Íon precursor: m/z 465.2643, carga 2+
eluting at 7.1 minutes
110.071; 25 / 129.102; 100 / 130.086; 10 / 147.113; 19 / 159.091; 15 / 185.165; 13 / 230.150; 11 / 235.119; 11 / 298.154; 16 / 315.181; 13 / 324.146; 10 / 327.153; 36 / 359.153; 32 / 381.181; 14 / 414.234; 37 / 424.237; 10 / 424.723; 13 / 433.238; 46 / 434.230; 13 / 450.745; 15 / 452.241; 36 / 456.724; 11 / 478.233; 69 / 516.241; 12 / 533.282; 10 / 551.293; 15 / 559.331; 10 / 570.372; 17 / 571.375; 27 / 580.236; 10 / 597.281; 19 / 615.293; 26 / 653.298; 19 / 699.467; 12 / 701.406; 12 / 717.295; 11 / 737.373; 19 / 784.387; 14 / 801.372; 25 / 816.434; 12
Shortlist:
#1 IDAAAGRQK	high, 90%
Modifications: none | Chemical formula: C38H68N14O13 | Calculated monoisotopic mass: 928.5090 Da | Intensity explained: 19% | Bonds covered: 4 of 8 | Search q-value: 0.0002 | Protein match: Enterotoxin (Amuc_0216, B2UMB0) | Precursor neutral mass: 928.514 Da
Annotated peaks:
129.10,y1-H2O
130.09,y1-NH3
147.11,y1
559.33,y5
701.41,y7
816.43,y8

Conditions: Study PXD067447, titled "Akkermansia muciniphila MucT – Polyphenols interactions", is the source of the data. This one is from Akkermansia muciniphila ATCC BAA-835. The proteins had been digested by trypsin. Instrument = Orbitrap Exploris 480; fragmentation = HCD.